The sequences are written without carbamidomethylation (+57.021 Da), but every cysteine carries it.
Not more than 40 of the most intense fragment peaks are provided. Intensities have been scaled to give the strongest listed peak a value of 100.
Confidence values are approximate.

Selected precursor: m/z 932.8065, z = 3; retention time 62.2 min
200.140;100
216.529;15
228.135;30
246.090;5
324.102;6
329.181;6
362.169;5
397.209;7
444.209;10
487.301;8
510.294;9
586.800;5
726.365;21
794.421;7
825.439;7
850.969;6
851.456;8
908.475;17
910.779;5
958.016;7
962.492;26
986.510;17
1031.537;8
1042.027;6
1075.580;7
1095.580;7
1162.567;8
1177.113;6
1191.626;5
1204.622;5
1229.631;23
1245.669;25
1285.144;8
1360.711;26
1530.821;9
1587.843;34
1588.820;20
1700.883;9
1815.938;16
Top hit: NITDYGAFVDLGGIDGLLHVTDLSYK
Certainty: 99%
PTMs: none; Calculated mass: 2795.4018 Da; Precursor error: -1.5 ppm; Bond coverage: 18 of 25; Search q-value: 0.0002; Observed mass: 2795.398 Da
Identified fragments: 397.209 y3; 510.294 y4; 726.365 y6; 825.439 y7; 962.492 y8; 1075.580 y9; 1245.669 y11; 1360.711 y12; 1530.821 y14; 1587.843 y15; 794.421 y15²⁺; 850.969 y16²⁺; 1815.938 y17; 908.475 y17²⁺; 958.016 y18²⁺; 1031.537 y19²⁺; 1095.580 y21²⁺; 1177.113 y22²⁺; 1285.144 y24²⁺; 228.135 b2; 329.181 b3; 444.209 b4; 986.510 b19²⁺; 200.140 a2; 362.169 int FVD

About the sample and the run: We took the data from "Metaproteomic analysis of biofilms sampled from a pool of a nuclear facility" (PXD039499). The sample: organism: biofilm bacterial community (Sphingomonas, Caulobacter, Acidovorax); material: biofilm scraped from pool wall; setting: storage pool for radioactive materials in a nuclear facility. Enzyme used for proteolysis: trypsin. Instrument: Q Exactive HF.